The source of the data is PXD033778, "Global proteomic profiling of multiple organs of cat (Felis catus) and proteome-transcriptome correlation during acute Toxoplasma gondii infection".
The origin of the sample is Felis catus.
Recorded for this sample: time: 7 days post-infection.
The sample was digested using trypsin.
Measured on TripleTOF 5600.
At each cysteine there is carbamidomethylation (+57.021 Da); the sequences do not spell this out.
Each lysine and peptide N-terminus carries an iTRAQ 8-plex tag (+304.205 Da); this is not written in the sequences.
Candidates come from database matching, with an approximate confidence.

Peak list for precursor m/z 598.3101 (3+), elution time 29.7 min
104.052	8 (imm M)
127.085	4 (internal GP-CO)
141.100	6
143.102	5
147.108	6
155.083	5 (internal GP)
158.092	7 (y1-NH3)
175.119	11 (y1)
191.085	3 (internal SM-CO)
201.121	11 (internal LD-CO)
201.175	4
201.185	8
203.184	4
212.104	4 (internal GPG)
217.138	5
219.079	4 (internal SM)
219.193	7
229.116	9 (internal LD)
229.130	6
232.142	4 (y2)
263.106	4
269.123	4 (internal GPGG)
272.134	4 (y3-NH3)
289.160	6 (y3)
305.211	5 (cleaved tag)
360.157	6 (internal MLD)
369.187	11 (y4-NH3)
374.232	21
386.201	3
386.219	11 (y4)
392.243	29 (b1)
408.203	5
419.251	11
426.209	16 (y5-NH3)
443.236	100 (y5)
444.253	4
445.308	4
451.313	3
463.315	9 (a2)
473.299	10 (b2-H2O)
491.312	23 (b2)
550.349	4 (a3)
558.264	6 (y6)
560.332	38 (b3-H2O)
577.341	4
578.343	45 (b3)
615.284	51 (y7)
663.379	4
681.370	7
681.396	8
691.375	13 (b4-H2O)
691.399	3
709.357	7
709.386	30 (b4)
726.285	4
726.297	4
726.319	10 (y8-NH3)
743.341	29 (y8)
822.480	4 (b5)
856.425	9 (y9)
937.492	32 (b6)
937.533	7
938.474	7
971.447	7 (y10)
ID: SVSMLDLQGDGPGGR
Probability correct: 99%
Theoretical neutral mass: 1791.9092 Da
Error: -0.4 ppm
Bond coverage: 14 of 14
Protein: Synaptic Ras GTPase activating protein 1 (SYNGAP1, A0ABI8AE44)
Location: 841-855
Observed mass: 1791.908 Da